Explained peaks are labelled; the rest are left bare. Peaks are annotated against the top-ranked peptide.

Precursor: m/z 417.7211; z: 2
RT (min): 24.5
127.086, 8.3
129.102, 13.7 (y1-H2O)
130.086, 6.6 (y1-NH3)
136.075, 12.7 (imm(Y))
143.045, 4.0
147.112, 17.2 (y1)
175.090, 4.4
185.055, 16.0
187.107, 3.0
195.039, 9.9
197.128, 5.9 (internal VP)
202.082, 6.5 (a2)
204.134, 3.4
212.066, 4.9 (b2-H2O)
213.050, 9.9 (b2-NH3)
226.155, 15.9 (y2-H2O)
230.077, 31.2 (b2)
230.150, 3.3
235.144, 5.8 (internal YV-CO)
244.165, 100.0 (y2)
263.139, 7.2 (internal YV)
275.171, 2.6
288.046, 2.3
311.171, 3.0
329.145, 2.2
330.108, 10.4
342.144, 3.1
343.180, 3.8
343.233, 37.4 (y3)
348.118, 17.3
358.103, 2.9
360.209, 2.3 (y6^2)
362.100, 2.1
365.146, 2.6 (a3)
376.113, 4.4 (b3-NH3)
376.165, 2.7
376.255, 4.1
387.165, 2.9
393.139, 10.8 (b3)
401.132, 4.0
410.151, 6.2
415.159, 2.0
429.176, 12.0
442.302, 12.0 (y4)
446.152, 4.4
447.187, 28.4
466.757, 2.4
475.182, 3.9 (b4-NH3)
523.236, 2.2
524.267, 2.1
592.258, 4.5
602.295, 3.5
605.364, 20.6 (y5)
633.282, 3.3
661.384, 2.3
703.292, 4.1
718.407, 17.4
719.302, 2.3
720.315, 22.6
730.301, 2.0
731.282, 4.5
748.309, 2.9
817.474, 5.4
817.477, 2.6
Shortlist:
- DNYVVPK 99%
Modifications: none | Calculated mass: 833.4283 Da | Precursor error: -0.8 ppm | Bonds covered: 6 of 6 | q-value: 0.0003 | Protein: Bifunctional purine biosynthesis protein PurH (purH, P67543) | Taxon: Staphylococcus aureus | Observed mass: 833.428 Da | Order not shown by the fragments: none

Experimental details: Sample source (organism): Staphylococcus aureus. The study asks how host-mediated stress (acidic pH, neutrophils, murine abscesses) and antibiotic treatment promote antibiotic-tolerant persisters in Staphylococcus aureus. Proteomics of insoluble protein fractions was used to link protein aggregation with dormancy and regrowth. Conditions of this sample: extract: insoluble protein fraction, trypsin digest. Enzymatic digestion was performed using trypsin. Recorded on Q Exactive.